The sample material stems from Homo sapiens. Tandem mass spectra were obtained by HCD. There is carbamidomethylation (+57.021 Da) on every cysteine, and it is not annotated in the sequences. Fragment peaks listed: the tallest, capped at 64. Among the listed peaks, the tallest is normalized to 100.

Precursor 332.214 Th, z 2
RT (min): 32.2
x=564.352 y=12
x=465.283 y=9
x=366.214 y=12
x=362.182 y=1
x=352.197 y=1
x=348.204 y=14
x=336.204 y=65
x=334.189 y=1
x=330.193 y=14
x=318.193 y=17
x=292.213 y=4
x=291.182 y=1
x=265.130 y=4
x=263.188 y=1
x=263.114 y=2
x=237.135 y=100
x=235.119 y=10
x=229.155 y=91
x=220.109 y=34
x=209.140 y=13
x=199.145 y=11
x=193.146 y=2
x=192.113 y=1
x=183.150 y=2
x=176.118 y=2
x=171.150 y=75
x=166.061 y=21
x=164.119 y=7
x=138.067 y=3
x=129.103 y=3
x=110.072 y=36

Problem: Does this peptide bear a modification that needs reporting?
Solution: No, nothing to report.

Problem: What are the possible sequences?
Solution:
1. VVVHPL (very likely)

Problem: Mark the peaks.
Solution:
110.072: imm(H)
171.150: a2
199.145: b2
209.140: internal VH-CO
229.155: y2
235.119: internal HP
237.135: internal VH
334.189: internal VHP
336.204: internal VVH
348.204: y3-H2O
366.214: y3
465.283: y4
564.352: y5

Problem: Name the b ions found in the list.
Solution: b2.